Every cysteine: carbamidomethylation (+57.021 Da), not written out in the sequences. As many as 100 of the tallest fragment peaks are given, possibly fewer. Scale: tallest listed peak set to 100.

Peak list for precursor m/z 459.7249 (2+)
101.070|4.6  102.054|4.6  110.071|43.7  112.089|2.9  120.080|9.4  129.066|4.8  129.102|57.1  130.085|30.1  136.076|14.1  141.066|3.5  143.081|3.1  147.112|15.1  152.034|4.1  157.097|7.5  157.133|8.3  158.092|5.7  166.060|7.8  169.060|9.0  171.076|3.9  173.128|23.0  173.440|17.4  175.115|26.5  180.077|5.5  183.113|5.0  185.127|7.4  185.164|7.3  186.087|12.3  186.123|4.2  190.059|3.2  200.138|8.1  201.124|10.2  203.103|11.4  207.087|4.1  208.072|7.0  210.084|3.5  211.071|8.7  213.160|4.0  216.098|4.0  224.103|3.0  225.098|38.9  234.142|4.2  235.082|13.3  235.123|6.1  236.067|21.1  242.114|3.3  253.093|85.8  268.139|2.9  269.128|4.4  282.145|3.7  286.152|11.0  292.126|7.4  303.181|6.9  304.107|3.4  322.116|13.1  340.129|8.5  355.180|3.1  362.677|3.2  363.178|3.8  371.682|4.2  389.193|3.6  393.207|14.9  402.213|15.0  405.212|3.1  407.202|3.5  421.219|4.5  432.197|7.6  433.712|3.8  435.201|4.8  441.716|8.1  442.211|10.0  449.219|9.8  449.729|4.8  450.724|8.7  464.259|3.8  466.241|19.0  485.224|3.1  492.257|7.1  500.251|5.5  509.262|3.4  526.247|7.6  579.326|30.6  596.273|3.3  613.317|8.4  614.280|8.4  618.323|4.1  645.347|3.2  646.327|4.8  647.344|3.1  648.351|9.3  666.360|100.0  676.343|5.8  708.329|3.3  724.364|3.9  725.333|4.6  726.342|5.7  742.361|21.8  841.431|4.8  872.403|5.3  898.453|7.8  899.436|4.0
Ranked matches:
#1 DHSLYQR (confidence 0.99)
Calculated monoisotopic mass: 917.4355 Da | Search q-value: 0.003 | Protein match: UDP-4-keto-6-deoxy-N-acetylglucosamine 4-aminotransferase (pseC, D5RFF7) | Residues: 256-262 | Measured neutral mass: 917.435 Da
Fragment ions: Imm-Q 101.070, Imm-H 110.071, Imm-R-NH3 112.089, Imm-Y 136.076, y1-NH3 158.092, internal SL-CO 173.128, internal SL-H2O 183.113, internal SL 201.124, a2 225.098, b2-H2O 235.082, b2 253.093, y2-NH3 286.152, y2 303.181, b3-H2O 322.116, b3 340.129, y6-H2O(2+) 393.207, y6(2+) 402.213, internal LYQ 405.212, b4-H2O 435.201, y3-NH3 449.219, parent-H2O(2+) 450.724, y3 466.241, y4 579.326, y5-H2O 648.351, y5 666.360

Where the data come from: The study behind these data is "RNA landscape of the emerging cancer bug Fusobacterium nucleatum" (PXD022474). This one is from Fusobacterium nucleatum subsp. nucleatum ATCC 23726. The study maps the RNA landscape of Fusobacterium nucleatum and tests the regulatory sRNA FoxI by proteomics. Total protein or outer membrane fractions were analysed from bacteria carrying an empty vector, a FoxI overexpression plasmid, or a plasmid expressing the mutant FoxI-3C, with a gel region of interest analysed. Sample details: strain: ATCC 23726. The peptides come from proteins digested with trypsin. For these measurements the instrument was Orbitrap Fusion and fragmentation was done by HCD.